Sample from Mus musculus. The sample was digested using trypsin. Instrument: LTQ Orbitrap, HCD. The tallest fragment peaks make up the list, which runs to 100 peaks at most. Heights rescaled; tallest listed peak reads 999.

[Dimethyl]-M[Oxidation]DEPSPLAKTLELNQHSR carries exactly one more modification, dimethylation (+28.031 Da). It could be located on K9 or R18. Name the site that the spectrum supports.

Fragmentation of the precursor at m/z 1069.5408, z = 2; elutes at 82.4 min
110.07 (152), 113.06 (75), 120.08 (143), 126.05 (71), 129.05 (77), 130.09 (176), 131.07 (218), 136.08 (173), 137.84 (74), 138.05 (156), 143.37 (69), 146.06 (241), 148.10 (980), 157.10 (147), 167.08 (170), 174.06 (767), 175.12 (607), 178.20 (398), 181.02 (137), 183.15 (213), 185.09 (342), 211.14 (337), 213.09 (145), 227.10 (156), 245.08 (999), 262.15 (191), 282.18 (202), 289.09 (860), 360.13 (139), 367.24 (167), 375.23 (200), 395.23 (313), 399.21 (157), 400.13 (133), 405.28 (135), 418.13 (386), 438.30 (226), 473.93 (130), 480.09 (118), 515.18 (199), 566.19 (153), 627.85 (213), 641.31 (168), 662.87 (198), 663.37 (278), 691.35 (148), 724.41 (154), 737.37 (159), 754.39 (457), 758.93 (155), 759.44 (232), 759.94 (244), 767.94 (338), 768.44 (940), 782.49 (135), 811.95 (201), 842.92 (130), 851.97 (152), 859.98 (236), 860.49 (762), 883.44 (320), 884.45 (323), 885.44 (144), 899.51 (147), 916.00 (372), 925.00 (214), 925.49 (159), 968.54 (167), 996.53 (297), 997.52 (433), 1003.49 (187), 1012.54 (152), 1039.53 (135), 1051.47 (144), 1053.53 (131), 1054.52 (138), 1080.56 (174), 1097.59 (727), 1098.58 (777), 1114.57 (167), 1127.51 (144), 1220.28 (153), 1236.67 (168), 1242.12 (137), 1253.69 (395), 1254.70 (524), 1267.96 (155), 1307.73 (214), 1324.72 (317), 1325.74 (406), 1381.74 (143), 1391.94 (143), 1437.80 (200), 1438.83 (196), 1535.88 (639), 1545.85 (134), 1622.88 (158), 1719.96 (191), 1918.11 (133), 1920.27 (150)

Judged by y1 at 175.12, y6 at 754.39 and y9 at 1097.59, the fit is to K9 and not to R18. Result: site K9, [Dimethyl]-M[Oxidation]DEPSPLAK[Dimethyl]TLELNQHSR.

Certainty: good, 90%
Explained peaks: y1 175.12, y2 262.15, y3 399.21, y5 641.31, y6 754.39, y7 883.44, y8 996.53, y9 1097.59, y10 1253.69, y11 1324.72, y11++ 662.87, y12 1437.80, y13++ 767.94, y15++ 859.98, y6-NH3 737.37, y9-NH3 1080.56, y10-NH3 1236.67, y11-NH3 1307.73, y13-H2O++ 758.93, y16-NH3++ 916.00, b2-CH4SO 227.10, PLA internal 282.18, PSPL internal 395.23, Imm-H 110.07, y11++ 13C 663.37, y7 13C 884.45, y10 13C 1254.70, y11 13C 1325.74